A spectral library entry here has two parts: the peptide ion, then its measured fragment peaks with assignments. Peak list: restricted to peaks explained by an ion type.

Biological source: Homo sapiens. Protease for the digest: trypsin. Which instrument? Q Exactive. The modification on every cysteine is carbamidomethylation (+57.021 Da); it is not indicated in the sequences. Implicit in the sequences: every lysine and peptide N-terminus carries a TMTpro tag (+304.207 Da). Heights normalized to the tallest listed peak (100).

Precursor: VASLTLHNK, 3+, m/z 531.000
#1 451.320 : 100 y1
#2 565.363 : 93 y2
#3 776.485 : 63 b5
#4 889.570 : 44 b6
#5 702.421 : 44 y3
#6 758.474 : 37 b5-H2O
#7 305.215 : 37 intact tag
#8 562.357 : 25 b3
#9 351.711 : 24 y3++
#10 675.435 : 22 b4
Confidence: confident, 99%

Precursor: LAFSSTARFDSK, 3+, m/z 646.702
#1 538.350 : 100 y2
#2 700.875 : 60 b10++
#3 451.319 : 55 y1
#4 418.296 : 53 b1
#5 800.445 : 42 y4
#6 489.334 : 41 b2
#7 760.901 : 24 y11++
#8 653.374 : 23 y3
#9 636.402 : 18 b3
#10 723.435 : 13 b4
#11 390.302 : 13 a1
Confidence: confident, 99%